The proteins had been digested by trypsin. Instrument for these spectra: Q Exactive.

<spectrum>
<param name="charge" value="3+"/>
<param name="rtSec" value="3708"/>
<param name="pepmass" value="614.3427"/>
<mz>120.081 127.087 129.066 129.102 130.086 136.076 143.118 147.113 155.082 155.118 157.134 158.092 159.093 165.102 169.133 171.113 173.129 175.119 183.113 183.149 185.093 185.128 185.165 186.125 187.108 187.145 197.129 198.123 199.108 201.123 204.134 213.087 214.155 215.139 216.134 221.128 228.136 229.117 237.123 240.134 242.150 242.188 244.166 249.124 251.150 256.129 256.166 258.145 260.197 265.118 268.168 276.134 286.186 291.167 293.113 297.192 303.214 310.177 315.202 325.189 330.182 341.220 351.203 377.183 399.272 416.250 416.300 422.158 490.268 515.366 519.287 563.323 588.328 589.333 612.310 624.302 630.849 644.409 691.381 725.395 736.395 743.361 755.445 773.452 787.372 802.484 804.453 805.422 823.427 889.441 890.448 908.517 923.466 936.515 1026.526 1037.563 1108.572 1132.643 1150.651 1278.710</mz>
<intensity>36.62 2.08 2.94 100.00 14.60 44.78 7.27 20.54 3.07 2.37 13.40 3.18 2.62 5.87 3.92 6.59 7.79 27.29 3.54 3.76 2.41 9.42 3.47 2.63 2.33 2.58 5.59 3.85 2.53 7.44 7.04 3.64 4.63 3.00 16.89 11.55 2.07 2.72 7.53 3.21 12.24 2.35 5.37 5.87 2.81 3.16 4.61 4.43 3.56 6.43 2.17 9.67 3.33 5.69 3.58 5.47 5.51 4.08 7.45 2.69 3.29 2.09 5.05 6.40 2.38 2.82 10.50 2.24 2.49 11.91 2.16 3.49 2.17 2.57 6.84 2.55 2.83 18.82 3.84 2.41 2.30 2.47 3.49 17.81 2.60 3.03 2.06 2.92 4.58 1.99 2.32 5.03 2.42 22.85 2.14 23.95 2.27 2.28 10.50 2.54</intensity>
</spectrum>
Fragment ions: 175.119 y1 | 303.214 y2 | 416.300 y3 | 515.366 y4 | 644.409 y5 | 773.452 y6 | 936.515 y7 | 1037.563 y8 | 519.287 y8(2+) | 1150.651 y9 | 1278.710 y10 | 216.134 b2 | 315.202 b3 | 416.250 b4 | 563.323 b5 | 691.381 b6 | 158.092 y1-NH3 | 286.186 y2-NH3 | 399.272 y3-NH3 | 755.445 y6-H2O | 1132.643 y9-H2O | 630.849 y10-H2O(2+) | 198.123 b2-H2O | 199.108 b2-NH3 | 297.192 b3-H2O | 173.129 int VT-CO | 183.113 int VT-H2O | 187.145 int LT-CO | 197.129 int LT-H2O | 201.123 int VT | 214.155 int QL-CO | 215.139 int LT | 221.128 int TF-CO | 229.117 int EV | 237.123 int TY-CO | 242.150 int QL | 242.188 int LK | 249.124 int TF | 265.118 int TY | 276.134 int FQ | 293.113 int YE | 377.183 int TFQ | 422.158 int YEE | 490.268 int TFQL | 120.081 immonium F | 136.076 immonium Y
Likeliest peptide: SKVTFQLTYEEVLKR, probability 0.99
Modified residues: none | Formula: C84H137N21O25 | Precursor error: -1.7 ppm | Explained intensity: 55% | Cleavages seen: 13 of 14 | Observed mass: 1840.006 Da | Stretches of unproven order: S1-K2
Likely interfering peptide: RPAGTELESLYTGDGFK (3+), giving 147.113 y1 | 351.203 y3 | 612.310 b6 | 624.302 y6 | 725.395 b7